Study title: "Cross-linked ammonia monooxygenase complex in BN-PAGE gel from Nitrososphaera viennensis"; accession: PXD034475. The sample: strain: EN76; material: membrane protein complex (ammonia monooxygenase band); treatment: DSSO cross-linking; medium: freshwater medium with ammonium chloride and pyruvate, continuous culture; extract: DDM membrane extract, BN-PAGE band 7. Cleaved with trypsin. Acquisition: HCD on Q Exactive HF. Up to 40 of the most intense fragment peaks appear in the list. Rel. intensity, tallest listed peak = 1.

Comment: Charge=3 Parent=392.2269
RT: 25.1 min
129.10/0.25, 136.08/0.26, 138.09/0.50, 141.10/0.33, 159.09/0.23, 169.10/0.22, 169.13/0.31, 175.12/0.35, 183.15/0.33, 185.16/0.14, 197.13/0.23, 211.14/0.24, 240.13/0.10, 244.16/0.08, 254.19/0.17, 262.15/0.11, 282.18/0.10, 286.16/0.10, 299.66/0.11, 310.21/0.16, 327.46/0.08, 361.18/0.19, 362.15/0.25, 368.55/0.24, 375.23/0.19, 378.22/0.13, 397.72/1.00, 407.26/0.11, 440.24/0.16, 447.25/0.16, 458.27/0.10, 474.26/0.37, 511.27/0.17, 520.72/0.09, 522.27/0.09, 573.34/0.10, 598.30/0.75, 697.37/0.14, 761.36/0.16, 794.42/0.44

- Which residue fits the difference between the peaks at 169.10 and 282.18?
  The gap amounts to 113.08; the matching residue is leucine or isoleucine (L/I) at residue mass 113.08.

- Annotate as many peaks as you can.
  141.10 a(2), 169.10 b(2), 169.13 internal VP-CO, 175.12 y(1), 183.15 internal PI-CO, 197.13 internal VP, 211.14 internal PI, 254.19 a(3), 282.18 b(3), 299.66 y(5)²⁺, 310.21 internal PIV, 368.55 y(10)³⁺, 397.72 y(7)²⁺, 407.26 internal PIVP, 440.24 y(3), 447.25 y(8)²⁺, 511.27 y(4), 598.30 y(5), 697.37 y(6), 794.42 y(7)

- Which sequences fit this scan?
  APIVPVSAQHR
Reliability: 0.99